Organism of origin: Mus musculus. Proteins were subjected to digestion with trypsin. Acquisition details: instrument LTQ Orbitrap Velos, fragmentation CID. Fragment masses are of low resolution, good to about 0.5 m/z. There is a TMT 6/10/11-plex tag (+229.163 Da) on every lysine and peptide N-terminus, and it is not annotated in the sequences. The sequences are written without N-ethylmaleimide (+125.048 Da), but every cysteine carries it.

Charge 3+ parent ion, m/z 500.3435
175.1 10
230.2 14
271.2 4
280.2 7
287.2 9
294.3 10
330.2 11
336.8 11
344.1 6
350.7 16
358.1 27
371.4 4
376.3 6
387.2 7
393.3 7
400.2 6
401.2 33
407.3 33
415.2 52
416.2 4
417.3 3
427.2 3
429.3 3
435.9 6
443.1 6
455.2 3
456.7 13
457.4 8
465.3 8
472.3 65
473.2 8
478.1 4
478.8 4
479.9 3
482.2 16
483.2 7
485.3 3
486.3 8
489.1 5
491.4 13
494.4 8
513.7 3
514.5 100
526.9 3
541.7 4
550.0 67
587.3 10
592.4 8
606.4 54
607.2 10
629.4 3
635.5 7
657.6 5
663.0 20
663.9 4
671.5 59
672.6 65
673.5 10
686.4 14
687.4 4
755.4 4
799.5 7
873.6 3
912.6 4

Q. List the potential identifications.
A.
1. KLLVDAILR (prob. 0.99)

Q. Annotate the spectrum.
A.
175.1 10 y1
230.2 14 unknown
271.2 4 unknown
280.2 7 unknown
287.2 9 unknown
294.3 10 y5²⁺ or b1²⁺
330.2 11 unknown
336.8 11 unknown
344.1 6 unknown
350.7 16 b2²⁺
358.1 27 unknown
371.4 4 unknown
376.3 6 unknown
387.2 7 unknown
393.3 7 unknown
400.2 6 y7²⁺
401.2 33 y3
407.3 33 b3²⁺
415.2 52 unknown
416.2 4 unknown
417.3 3 unknown
427.2 3 unknown
429.3 3 unknown
435.9 6 unknown
443.1 6 unknown
455.2 3 unknown
456.7 13 y8²⁺ or b4²⁺
457.4 8 unknown
465.3 8 unknown
472.3 65 y4
473.2 8 y4 iso1
478.1 4 unknown
478.8 4 unknown
479.9 3 unknown
482.2 16 unknown
483.2 7 unknown
485.3 3 unknown
486.3 8 unknown
489.1 5 unknown
491.4 13 unknown
494.4 8 unknown
513.7 3 unknown
514.5 100 b5²⁺
526.9 3 unknown
541.7 4 unknown
550.0 67 b6²⁺
587.3 10 y5 or b1
592.4 8 unknown
606.4 54 b7²⁺
607.2 10 unknown
629.4 3 unknown
635.5 7 unknown
657.6 5 unknown
663.0 20 b8²⁺
663.9 4 unknown
671.5 59 unknown
672.6 65 a2
673.5 10 unknown
686.4 14 y6
687.4 4 y6 iso1
755.4 4 unknown
799.5 7 y7
873.6 3 unknown
912.6 4 unknown

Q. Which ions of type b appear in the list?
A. b2, b3, b5, b6, b7 and b8.

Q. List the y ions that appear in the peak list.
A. y1, y3, y4, y6 and y7.

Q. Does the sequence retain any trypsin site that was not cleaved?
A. 1 left uncut: after K1.

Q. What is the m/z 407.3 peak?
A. Peak at m/z 407.3, assigned b3²⁺: the first 3 residues (KLL), charge 2+.